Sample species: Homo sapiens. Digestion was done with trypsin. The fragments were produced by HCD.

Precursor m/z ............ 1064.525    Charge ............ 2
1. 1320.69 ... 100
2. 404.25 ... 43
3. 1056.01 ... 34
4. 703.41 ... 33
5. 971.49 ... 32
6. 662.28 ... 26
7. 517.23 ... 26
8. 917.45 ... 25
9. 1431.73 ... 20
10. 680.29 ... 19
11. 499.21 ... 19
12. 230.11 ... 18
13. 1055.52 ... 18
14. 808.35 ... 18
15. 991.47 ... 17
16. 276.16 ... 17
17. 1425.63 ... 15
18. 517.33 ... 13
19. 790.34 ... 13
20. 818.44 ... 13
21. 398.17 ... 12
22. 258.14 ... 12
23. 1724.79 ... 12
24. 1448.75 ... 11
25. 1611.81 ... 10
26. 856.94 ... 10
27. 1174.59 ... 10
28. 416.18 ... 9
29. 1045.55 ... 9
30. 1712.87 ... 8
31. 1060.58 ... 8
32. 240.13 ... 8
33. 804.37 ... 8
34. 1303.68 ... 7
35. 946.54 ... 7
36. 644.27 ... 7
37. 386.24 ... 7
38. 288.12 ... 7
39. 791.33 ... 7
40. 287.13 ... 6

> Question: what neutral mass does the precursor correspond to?
2127.035 Da, from (m/z − 1.00728) × 2.

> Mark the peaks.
{"y(2)": 276.16, "y(3)": 404.25, "y(4)": 517.33, "y(5)": 703.41, "y(6)": 818.44, "y(7)": 946.54, "y(8)": 1060.58, "y(10)": 1320.69, "y(11)": 1448.75, "y(12)": 1611.81, "y(13)": 1712.87, "y(13)^2": 856.94, "y(15)^2": 971.49, "b(3)": 288.12, "b(4)": 416.18, "b(5)": 517.23, "b(6)": 680.29, "b(7)": 808.35, "b(12)": 1425.63, "b(14)": 1724.79, "b(16)^2": 991.47, "y(2)-H2O": 258.14, "y(3)-H2O": 386.24, "y(10)-NH3": 1303.68, "y(11)-NH3": 1431.73, "b(4)-H2O": 398.17, "b(5)-H2O": 499.21, "b(6)-H2O": 662.28, "b(7)-H2O": 790.34, "precursor-H2O^2": 1055.52, "precursor-NH3^2": 1056.01, "internal TQ": 230.11, "internal PYNKDW": 804.37}

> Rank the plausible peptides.
ADTQTYQPYNKDWIKEK
Confidence: secure
Next best: none found

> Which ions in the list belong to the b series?
b3, b4, b5, b6, b7, b12, b14 and b16.

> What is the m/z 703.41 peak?
That's y(5) at m/z 703.41, in other words the last 5 residues (WIKEK), charge 1+.